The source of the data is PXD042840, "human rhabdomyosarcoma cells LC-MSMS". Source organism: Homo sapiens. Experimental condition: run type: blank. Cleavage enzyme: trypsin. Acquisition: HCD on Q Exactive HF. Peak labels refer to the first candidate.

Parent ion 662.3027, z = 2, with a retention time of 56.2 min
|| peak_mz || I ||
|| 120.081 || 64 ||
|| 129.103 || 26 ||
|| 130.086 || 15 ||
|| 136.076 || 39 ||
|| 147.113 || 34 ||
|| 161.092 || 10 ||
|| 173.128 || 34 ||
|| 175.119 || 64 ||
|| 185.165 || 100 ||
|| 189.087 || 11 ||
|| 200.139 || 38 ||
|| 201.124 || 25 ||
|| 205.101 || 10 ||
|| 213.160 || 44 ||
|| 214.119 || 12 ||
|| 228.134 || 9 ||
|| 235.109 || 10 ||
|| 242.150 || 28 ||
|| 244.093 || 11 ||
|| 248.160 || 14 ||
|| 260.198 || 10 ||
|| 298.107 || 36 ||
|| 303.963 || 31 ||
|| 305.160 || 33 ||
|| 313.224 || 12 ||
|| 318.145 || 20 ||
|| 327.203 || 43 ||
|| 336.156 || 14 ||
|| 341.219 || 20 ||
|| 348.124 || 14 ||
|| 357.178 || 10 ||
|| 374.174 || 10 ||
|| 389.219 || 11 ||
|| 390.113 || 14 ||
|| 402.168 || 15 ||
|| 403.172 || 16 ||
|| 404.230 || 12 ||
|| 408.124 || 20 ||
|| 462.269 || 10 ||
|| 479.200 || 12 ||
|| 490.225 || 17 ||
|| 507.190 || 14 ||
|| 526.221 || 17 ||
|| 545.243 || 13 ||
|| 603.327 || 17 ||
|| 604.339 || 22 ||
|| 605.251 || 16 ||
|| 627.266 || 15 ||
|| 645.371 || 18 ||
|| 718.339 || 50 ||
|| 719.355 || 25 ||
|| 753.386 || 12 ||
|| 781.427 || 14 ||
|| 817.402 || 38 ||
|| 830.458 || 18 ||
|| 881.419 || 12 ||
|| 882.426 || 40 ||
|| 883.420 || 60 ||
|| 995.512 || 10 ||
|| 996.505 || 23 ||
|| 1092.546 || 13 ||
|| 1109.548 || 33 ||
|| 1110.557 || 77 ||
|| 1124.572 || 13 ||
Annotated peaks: 175.119 (y1+); 490.225 (y4+); 605.251 (y5+); 718.339 (y6+); 817.402 (y7+); 408.124 (b3+); 507.190 (b4+); 390.113 (b3-H2O+); 136.076 (Y immonium)
Possible sequences:
* C[Pyro-carbamidomethyl]TYVVLDEADR (0.70)
Observed mass: 1322.591 Da